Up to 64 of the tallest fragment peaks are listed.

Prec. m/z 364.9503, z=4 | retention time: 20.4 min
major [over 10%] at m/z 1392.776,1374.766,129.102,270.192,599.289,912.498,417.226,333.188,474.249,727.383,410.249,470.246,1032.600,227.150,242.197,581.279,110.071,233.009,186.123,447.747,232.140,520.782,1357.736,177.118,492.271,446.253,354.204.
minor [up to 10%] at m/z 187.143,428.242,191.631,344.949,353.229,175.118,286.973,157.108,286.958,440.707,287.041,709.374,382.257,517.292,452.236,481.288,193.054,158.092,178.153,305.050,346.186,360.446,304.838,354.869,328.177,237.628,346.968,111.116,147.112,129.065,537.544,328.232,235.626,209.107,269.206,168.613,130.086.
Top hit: RLM(ox)GAGKKEHTGR
Posterior probability: 99%
Mods: oxidation on M3
Backbone bonds with an ion: 11 of 12
From protein: Small acidic protein (SMAP, O00193)
Protein positions: 43-55
Species: Homo sapiens
What each peak is:
110.071,immonium H
129.065,internal GA
157.108,y1-H2O
158.092,y1-NH3
175.118,y1
186.123,internal GK
232.140,y2
235.626,y4++
237.628,b4++
242.197,a2
270.192,b2
304.838,y8+++
333.188,y3
353.229,b3-CH4SO
360.446,p-H2O++++
410.249,b4-CH4SO
417.226,b3
428.242,y7++
446.253,a4
447.747,y8-H2O++
452.236,y4-H2O
470.246,y4
474.249,b4
481.288,b5-CH4SO
492.271,y9++
520.782,y10++
581.279,y5-H2O
599.289,y5
709.374,y6-H2O
727.383,y6
912.498,y8

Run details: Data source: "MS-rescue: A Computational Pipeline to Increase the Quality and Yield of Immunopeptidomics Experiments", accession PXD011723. Sample from Homo sapiens. Conditions of this sample: strain: Jurkat; material: cells; health: T-cell acute lymphoblastic leukemia; treatment: lysis with Triton X-100; dose: 0.113% (w/v); detergent concentration: high relative to critical micelle concentration; extract: HLA class I immunoprecipitation (W6/32); fraction: pooled odd fractions. The experiment did not involve protease digestion of the sample. What were the spectra measured on? Orbitrap Fusion Lumos.